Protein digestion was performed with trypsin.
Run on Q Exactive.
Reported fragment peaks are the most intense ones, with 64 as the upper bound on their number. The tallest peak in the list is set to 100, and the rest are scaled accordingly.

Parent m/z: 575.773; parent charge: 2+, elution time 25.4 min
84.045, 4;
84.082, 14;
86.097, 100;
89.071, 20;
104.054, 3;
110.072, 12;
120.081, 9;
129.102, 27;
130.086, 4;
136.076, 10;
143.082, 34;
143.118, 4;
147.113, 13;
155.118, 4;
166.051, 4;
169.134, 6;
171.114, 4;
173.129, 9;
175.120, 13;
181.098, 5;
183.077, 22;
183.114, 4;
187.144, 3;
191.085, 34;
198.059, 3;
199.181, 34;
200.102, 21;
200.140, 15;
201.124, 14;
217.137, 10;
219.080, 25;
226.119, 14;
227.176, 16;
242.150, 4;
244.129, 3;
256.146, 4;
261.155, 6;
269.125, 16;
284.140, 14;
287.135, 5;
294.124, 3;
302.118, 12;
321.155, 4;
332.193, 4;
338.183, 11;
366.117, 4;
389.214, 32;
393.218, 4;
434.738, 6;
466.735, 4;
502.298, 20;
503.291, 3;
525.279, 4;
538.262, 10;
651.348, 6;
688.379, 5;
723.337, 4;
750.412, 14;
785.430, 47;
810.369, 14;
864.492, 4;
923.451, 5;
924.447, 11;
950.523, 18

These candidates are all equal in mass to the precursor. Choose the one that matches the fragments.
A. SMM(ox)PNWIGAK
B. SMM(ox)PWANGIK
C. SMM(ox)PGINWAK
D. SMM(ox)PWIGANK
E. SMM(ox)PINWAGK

Answer: D, SMM(ox)PWIGANK. Number of matched b and y ions: 7 for A, 8 for B, 7 for C, 11 for D and 7 for E.

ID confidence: 0.99
Peak identities: {"immonium K-NH3": 84.08, "immonium L/I": 86.10, "immonium M": 104.05, "y1-H2O": 129.10, "y1-NH3": 130.09, "y1": 147.11, "a2": 191.09, "b2": 219.08, "internal IGA": 242.15, "y2-NH3": 244.13, "y2": 261.16, "b3-CH4SO": 302.12, "y3": 332.19, "b3": 366.12, "y4": 389.21, "y7²⁺": 393.22, "y8-CH4SO²⁺": 434.74, "y8²⁺": 466.74, "y5": 502.30, "internal PWIGA": 525.28, "y6": 688.38, "y7": 785.43}
Probable co-eluting peptide: AQSIVIAEYR [z=2] - y1 175.12, b2 200.10, b3 287.14, y2 338.18, y4 538.26, y5 651.35, y6 750.41